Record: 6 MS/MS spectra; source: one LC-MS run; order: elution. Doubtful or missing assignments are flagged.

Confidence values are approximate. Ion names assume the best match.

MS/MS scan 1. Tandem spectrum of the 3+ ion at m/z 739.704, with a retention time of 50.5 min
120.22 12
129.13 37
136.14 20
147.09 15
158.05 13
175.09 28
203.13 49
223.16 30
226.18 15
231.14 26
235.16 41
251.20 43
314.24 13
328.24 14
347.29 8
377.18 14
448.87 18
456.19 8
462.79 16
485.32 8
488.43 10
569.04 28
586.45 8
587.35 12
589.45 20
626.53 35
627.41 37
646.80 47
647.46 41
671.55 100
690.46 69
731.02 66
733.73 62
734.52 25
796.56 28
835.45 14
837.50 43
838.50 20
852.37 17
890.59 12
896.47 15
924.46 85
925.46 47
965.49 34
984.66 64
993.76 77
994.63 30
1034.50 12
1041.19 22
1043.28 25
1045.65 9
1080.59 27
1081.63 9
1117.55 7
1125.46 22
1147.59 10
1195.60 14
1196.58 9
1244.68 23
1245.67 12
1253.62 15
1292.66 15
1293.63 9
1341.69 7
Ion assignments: 175.09 = y1; 488.43 = y4; 589.45 = y5; 690.46 = y6; 837.50 = y7; 965.49 = y8; 1080.59 = y9; 1195.60 = y10; 1292.66 = y11; 646.80 = y11++; 993.76 = y17++; 1043.28 = y18++; 231.14 = b2; 587.35 = b5; 924.46 = b8; 462.79 = b8++; 569.04 = b10++; 626.53 = b11++; 203.13 = a2; 896.47 = a8; 733.73 = p-H2O+++; 120.22 = F immonium; 838.50 = y7 M+1; 925.46 = b8 M+1; 1081.63 = y9 M+1; 1196.58 = y10 M+1; 1293.63 = y11 M+1
Ranked matches:
1. MVLSRPCHPDDQFTTSILR picked at isotope +1 0.90

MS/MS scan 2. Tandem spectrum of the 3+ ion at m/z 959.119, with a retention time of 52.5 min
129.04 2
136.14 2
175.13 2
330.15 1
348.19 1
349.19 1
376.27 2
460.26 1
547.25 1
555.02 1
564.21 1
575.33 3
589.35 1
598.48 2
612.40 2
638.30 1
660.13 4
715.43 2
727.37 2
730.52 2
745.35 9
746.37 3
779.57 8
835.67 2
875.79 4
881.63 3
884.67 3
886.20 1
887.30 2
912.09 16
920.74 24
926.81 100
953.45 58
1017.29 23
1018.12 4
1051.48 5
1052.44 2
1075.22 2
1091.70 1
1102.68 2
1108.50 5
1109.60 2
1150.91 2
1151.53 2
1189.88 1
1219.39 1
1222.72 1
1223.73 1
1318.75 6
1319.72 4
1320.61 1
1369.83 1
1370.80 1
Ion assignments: 1108.50 = y11; 1318.75 = y13; 660.13 = y13++; 1017.29 = y19++; 575.33 = b5; 598.48 = b10++; 779.57 = b13++; 884.67 = b15++; 745.35 = b7-H3PO4; 835.67 = b15-H3PO4++; 912.09 = b17-H3PO4++ or a8; 926.81 = p-H3PO4+++; 953.45 = p-H2O+++; 746.37 = b7-H3PO4 M+1; 1109.60 = y11 M+1; 1319.72 = y13 M+1
Ranked matches:
1. ESSRDTS[Phospho]PVRSFQPLGPGYGISQSSR 0.75
2. ESSRDT[Phospho]SPVRSFQPLGPGYGISQSSR 0.05
3. anything else 0.20

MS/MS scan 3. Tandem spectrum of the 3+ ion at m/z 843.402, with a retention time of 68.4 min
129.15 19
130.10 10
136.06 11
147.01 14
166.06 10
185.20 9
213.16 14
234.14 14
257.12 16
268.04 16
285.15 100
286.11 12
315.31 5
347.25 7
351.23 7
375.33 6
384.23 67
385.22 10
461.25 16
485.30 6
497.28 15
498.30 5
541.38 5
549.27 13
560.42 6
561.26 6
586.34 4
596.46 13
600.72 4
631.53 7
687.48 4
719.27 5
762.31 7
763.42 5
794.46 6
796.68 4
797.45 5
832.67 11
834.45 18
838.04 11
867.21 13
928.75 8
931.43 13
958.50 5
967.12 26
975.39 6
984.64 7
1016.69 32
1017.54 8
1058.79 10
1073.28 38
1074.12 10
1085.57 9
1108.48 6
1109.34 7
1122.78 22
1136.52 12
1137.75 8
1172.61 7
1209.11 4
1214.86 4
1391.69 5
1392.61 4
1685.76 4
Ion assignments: 147.01 = y1; 234.14 = y2; 347.25 = y3; 461.25 = y4; 560.42 = y5; 631.53 = y6; 931.43 = y17++; 967.12 = y18++; 1016.69 = y19++; 1073.28 = y20++; 1122.78 = y21++; 285.15 = b2; 384.23 = b3; 497.28 = b4; 596.46 = b5; 129.15 = y1-H2O; 257.12 = a2; 867.21 = y16++ or b16-H2O++; 385.22 = b3 M+1; 498.30 = b4 M+1
Ranked matches:
1. FHVIVAECAPFCQGHE[-18.0106]M[+15.9949]AVNLSK 0.35
2. anything else 0.65

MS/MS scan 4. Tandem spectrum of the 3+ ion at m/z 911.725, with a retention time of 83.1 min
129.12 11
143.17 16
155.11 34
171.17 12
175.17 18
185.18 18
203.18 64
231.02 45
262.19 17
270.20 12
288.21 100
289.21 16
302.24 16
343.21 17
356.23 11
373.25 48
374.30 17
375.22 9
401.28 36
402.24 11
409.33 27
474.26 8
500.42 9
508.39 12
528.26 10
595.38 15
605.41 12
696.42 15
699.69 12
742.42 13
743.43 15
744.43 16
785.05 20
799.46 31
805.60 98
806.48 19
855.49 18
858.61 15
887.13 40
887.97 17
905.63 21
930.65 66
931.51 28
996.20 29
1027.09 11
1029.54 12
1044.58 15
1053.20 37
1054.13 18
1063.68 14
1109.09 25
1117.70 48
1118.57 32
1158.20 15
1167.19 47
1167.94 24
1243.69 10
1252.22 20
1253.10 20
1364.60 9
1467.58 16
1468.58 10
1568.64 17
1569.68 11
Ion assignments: 175.17 = y1; 262.19 = y2; 409.33 = y3; 508.39 = y4; 595.38 = y5; 696.42 = y6; 799.46 = y7; 1029.54 = y9; 996.20 = y18++; 1053.20 = y19++; 1117.70 = y20++; 1167.19 = y21++; 1252.22 = y23++; 288.21 = b3; 401.28 = b4; 500.42 = b5; 743.43 = b7; 1158.20 = y21-H2O++; 270.20 = b3-H2O; 203.18 = a2; 373.25 = a4; 402.24 = b4 M+1
Ranked matches:
1. VMGIVENM[+15.9949]S[-18.0106]GFTCPHCTECTSVFSR 0.20
2. VMGIVE[-18.0106]NM[+15.9949]SGFTCPHCTECTSVFSR 0.15
3. anything else 0.65

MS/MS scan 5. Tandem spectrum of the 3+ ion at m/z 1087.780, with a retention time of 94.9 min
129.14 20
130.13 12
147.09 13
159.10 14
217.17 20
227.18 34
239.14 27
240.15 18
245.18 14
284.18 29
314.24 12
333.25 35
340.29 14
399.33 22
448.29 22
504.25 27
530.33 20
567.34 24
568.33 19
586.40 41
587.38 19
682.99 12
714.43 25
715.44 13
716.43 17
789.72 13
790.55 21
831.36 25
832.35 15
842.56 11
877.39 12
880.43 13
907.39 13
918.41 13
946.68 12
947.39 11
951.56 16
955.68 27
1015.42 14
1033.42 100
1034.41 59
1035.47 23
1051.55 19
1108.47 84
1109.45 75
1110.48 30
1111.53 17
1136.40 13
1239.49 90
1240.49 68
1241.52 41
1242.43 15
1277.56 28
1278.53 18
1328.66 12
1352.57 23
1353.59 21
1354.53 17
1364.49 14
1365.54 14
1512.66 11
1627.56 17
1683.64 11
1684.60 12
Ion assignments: nothing assigned
Ranked matches: none found

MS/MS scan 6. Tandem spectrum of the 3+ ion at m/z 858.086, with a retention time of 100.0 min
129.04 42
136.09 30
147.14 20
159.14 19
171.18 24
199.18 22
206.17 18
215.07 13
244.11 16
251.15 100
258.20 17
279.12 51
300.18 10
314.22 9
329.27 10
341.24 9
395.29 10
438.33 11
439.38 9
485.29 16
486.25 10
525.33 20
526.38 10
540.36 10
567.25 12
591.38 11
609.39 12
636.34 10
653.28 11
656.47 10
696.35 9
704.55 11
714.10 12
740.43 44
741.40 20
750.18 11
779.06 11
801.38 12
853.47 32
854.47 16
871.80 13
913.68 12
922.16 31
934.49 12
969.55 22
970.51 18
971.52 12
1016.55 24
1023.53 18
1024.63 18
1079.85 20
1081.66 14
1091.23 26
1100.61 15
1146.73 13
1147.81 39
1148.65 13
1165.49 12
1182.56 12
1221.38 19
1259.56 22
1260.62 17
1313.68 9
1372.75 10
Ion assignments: 147.14 = y1; 438.33 = y3; 525.33 = y4; 653.28 = y5; 740.43 = y6; 853.47 = y7; 1016.55 = y8; 1259.56 = y10; 1372.75 = y11; 1091.23 = y19++; 1147.81 = y20++; 1221.38 = y21++; 279.12 = b2; 1313.68 = b12; 779.06 = b14++; 129.04 = y1-H2O; 258.20 = y2-NH3; 636.34 = y5-NH3; 1182.56 = b11-H2O; 251.15 = a2; 136.09 = Y immonium; 741.40 = y6 M+1; 854.47 = y7 M+1; 1260.62 = y10 M+1
Ranked matches:
1. MFLGDN[Deamidated]AHLSIINEYLSQSYQK 0.90

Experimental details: Sampled organism(s): Homo sapiens. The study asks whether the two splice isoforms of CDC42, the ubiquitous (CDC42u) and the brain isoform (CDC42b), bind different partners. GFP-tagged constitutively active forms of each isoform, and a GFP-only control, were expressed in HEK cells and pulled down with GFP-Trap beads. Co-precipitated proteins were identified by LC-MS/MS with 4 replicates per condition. Digestion enzyme: trypsin. Tandem mass spectra were obtained on Orbitrap Fusion by means of HCD fragmentation. Fragments were measured at unit resolution, so match them within 0.5 m/z.